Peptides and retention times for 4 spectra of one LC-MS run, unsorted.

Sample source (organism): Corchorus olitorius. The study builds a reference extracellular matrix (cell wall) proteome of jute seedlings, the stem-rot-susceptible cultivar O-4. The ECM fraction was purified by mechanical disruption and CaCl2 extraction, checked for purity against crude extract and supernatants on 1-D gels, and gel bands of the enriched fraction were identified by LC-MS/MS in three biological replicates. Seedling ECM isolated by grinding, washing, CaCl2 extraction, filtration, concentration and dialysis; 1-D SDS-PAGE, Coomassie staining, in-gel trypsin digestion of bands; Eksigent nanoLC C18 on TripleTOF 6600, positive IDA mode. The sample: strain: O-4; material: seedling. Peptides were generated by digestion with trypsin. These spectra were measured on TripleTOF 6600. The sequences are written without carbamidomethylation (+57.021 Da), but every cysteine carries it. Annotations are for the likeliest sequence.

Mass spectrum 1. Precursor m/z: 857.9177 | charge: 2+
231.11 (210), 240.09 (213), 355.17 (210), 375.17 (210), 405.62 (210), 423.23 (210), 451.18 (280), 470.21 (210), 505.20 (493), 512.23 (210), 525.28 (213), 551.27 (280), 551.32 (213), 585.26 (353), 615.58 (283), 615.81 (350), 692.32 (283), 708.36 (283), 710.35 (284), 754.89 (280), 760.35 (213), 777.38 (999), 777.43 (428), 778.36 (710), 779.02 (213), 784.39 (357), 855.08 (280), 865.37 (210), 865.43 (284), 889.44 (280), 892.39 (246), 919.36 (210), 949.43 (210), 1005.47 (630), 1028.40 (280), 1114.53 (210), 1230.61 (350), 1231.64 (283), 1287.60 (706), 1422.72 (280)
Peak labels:
int. PEQ: 355.17
y3: 423.23
y4: 551.27
y10^2+: 615.81
b7-H2O: 692.32
y12^2+: 708.36
b7: 710.35
y6-NH3: 760.35
y6: 777.38
y7: 892.39
y8: 1005.47
y10: 1230.61
y11: 1287.60
Plausible peptides:
* GIEQGPQIDPEQFEK - near certain, 99%
Eluted at 35.8 min

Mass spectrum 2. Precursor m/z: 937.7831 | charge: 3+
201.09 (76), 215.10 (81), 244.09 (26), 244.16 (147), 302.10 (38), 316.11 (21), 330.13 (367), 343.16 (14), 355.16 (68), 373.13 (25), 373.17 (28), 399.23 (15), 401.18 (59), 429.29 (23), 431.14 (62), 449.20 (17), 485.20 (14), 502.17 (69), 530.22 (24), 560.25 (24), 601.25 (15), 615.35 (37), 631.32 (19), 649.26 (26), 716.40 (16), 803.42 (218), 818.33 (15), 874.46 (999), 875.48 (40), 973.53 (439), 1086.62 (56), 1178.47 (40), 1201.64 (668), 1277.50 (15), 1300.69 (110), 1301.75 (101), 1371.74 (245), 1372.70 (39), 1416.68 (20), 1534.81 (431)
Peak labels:
int. AE: 201.09
b2: 215.10
int. EN: 244.09
y2: 244.16
int. DDA: 302.10
int. DAE: 316.11
b3: 330.13
int. NEV: 343.16
int. EEN: 373.13
a4: 373.17
b4: 401.18
y4: 429.29
int. DDAE: 431.14
int. YAVD: 449.20
int. EENE: 502.17
b5: 530.22
y6: 615.35
y7: 716.40
y8: 803.42
y9: 874.46
y10: 973.53
y11: 1086.62
b10: 1178.47
y12: 1201.64
b11: 1277.50
y13: 1300.69
y14: 1371.74
y15: 1534.81
Plausible peptides:
* VDDAEFEENEVYAVDIVASTGEGKPK - near certain, 99%
Eluted at 38.5 min

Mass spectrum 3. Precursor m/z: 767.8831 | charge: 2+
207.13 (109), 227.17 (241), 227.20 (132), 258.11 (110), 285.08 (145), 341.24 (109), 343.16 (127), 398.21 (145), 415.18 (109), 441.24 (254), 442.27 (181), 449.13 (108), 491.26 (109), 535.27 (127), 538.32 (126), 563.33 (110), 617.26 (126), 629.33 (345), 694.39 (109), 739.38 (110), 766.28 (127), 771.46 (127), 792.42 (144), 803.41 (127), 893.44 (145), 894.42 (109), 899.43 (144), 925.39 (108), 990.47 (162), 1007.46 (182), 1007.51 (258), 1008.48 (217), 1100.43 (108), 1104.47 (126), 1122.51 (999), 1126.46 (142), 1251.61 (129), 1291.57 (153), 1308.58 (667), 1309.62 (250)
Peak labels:
b2: 227.17
y3: 441.24
y5: 629.33
y7: 893.44
y8-NH3: 990.47
y8: 1007.46
y9-H2O: 1104.47
y9: 1122.51
y10-NH3: 1291.57
y10: 1308.58
Plausible peptides:
* LIWDNTYSTFFK - near certain, 99%
Eluted at 39.5 min

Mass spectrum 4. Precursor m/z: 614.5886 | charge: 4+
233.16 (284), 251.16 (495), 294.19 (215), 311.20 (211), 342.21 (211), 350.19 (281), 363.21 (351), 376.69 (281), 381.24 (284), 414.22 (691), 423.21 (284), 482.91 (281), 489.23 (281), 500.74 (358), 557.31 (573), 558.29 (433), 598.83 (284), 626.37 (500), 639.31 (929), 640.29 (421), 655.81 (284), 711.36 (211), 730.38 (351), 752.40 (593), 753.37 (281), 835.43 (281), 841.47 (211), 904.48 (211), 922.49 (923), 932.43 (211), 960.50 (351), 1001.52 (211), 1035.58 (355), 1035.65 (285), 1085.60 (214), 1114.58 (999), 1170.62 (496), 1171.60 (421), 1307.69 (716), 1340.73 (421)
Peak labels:
b2: 251.16
y2: 294.19
y3-H2O: 363.21
y6^2+: 376.69
b3: 414.22
b8^2+: 500.74
b9^2+: 557.31
y5: 639.31
b6-H2O: 711.36
y6: 752.40
y8-H2O: 904.48
y8: 922.49
y9: 1035.58
y20^2+: 1171.60
b11: 1307.69
Plausible peptides:
* LHYVESDRIPPIIGLIEESFK - near certain, 99%
Eluted at 40.9 min